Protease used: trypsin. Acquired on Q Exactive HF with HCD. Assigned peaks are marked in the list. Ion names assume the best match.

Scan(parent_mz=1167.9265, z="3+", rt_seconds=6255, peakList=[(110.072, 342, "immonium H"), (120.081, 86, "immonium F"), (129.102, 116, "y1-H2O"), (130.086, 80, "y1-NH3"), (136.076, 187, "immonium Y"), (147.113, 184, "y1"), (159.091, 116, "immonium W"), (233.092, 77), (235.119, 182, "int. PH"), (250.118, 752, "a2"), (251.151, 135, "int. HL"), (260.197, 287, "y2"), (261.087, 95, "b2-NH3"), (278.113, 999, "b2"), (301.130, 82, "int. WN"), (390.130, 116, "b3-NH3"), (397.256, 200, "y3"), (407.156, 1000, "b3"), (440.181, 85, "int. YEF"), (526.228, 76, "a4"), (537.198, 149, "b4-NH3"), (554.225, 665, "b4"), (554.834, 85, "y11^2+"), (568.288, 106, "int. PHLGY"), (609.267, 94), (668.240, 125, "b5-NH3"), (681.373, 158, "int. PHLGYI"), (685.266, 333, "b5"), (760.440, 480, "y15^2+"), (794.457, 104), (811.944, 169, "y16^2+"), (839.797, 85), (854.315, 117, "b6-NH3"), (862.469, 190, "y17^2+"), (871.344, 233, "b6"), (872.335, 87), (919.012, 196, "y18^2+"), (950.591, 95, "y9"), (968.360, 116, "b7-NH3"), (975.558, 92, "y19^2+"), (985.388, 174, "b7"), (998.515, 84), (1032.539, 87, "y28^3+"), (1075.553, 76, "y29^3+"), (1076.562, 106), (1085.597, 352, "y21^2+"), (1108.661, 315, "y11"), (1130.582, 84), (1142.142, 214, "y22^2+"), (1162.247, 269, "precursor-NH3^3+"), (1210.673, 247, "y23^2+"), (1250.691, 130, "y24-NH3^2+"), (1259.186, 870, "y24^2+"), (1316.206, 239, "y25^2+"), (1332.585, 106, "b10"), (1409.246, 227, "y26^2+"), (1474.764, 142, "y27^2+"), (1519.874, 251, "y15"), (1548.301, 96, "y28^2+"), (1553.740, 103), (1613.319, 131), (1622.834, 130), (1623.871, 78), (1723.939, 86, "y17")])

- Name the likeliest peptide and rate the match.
  * NYEFMWNPHLGYILTCPSNLGTGLRAGVHIK (almost certain)